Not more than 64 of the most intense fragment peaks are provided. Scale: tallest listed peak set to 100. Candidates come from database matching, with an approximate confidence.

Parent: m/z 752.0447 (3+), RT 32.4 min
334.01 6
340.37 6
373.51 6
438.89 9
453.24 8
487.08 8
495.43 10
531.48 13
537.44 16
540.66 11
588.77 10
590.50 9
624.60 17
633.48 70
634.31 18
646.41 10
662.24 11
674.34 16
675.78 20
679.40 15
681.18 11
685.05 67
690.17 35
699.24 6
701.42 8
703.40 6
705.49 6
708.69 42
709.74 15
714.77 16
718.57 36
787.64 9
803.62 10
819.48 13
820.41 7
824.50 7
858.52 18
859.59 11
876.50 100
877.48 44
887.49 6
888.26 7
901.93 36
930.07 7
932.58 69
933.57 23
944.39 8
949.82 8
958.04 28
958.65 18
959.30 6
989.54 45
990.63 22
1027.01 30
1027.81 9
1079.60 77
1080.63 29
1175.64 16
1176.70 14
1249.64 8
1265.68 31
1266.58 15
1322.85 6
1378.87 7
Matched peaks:
y3 +HAL	340.37
y4 +I	453.24
y5 +H	590.50
y6 +D	705.49
y7 +N	819.48
y8 +G	876.50
y8^2	438.89
y9 +L	989.54
y9^2	495.43
y10 +W	1175.64
y10^2	588.77
y11 +F	1322.85
y11^2	662.24
b8	803.62
b9 +E	932.58
b10 +F	1079.60
b10^2	540.66
b11 +W	1265.68
b11^2	633.48
b12 +L	1378.87
b12^2	690.17
b13^2 +G	718.57
b17^2	958.04
b18^3 +H	685.05
b19^3 +A	708.69
y8-H2O	858.52
b10-H2O^2	531.48
b11-H2O^2	624.60
y18^3 or b12-H2O^2	681.18
y7 iso1	820.41
y8-H2O iso1	859.59
y8 iso1	877.48
b9 iso1	933.57
y9 iso1	990.63
b10 iso1	1080.63
y10 iso1	1176.70
b11 iso1	1266.58
Possible peptides:
1) RGFGSQLGEFWLGNDHIHAL: 0.99
Calculated monoisotopic mass: 2253.1079 Da
Explained intensity: 75%
Cleavages seen: 12 of 19
Precursor neutral mass: 2253.112 Da
Cleavage: one end was not made by the enzyme
Residues whose order the peaks leave open: R1-G8

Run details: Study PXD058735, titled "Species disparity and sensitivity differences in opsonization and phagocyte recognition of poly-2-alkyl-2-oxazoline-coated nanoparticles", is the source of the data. The sample was digested using trypsin. Instrument used: LTQ Orbitrap. Fragmentation used: CID. The fragment scans are low resolution (about ±0.5 m/z).